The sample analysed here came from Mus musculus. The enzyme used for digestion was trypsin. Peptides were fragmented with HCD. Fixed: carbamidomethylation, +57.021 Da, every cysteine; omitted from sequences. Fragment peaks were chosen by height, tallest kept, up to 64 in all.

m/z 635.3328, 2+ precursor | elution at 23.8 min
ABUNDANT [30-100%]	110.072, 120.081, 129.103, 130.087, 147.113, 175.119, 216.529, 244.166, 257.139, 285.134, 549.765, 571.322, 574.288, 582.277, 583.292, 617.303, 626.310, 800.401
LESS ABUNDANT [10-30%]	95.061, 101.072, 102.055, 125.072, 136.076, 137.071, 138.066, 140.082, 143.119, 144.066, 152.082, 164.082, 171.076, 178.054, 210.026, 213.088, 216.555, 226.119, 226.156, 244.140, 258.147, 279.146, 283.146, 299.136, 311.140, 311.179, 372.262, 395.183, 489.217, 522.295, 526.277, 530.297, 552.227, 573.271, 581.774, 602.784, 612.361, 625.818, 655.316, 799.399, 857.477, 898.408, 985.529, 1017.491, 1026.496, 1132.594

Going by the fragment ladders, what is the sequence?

The precursor, m/z 635.3328 with charge state 2+, has neutral mass 1268.651 Da.

The y series goes from the C-terminus, and its starting value is water plus a proton (19.018):
y1 147.113: +128.095 = K
y2 244.166: +97.053 = P
y3 372.262: +128.096 = K
y ion 857.477: +485.215 = residues left unassigned
y ion 985.529: +128.052 = Q
y ion 1132.594: +147.065 = F
Last y ion to MH+: 137.06 = H

b series, N-terminal end first, starting from the mass of a proton (1.007):
b2 285.134: +284.127 = perhaps F + H (order unknown)
b4 526.277: +241.143 = perhaps L/I + Q (order unknown)
b5 655.316: +129.039 = E
b7 898.408: +243.092 = perhaps D + Q, or E + N, or G + W (order unknown)
b8 1026.496: +128.088 = K
MH+ less water exceeds the last b ion by 225.15, corresponding to perhaps K + P (order unknown)

Between the cleavages of b 526.277 and y 857.477, by the precursor mass: 113.09 = L/I

What the steps support is HFQLE<243.092>KPK; they leave the rest open. Each L may be isoleucine.

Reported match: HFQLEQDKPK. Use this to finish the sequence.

Gap 243.092 -> QD (243.086)
Total: 1268.651 Da calculated, 1268.651 Da from the precursor.

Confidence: almost certain
Matched peaks: 101.072 is Imm-Q; 102.055 is Imm-E; 110.072 is Imm-H; 120.081 is Imm-F; 129.103 is y1-H2O; 130.087 is y1-NH3; 147.113 is y1; 226.156 is y2-H2O; 244.166 is y2; 257.139 is a2; 285.134 is b2; 372.262 is y3; 395.183 is b3-H2O; 526.277 is b4; 655.316 is b5; 857.477 is y7; 898.408 is b7; 985.529 is y8; 1026.496 is b8; 1132.594 is y9